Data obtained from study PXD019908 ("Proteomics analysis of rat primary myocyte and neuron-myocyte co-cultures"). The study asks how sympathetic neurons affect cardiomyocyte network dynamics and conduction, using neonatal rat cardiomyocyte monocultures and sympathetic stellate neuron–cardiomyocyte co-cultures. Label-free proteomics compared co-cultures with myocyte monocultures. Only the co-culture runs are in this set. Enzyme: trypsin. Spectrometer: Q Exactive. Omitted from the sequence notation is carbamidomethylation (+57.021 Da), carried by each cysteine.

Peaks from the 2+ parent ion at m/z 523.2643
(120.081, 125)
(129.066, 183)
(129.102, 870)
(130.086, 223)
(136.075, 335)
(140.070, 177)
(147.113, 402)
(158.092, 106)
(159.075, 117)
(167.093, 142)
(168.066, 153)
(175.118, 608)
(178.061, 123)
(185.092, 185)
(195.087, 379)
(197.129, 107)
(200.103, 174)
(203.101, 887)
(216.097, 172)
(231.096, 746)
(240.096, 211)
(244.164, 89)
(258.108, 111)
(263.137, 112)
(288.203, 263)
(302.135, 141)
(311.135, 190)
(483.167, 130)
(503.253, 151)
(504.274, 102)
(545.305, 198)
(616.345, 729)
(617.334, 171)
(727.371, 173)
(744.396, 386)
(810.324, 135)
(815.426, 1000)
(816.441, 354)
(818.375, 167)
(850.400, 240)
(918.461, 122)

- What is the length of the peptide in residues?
  It has 9 residues.

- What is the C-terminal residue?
  Arginine, R.

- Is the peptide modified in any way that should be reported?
  Modifications to report: none.

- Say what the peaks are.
  y1-NH3 at 158.09; y1 at 175.12; int. AQ at 200.10; a2 at 203.10; b2 at 231.10; int. QE-H2O at 240.10; int. QE at 258.11; y2 at 288.20; b3 at 302.14; y4 at 545.31; y5 at 616.35; y6-NH3 at 727.37; y6 at 744.40; y7 at 815.43

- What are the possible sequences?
  * TEAQAQELR: 0.99

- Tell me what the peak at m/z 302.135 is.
  The m/z 302.135 peak is b3, meaning the first 3 residues (TEA), charge 1+.

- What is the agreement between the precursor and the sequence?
  From the calculated m/z, 523.2673, an error of -5.7 ppm follows.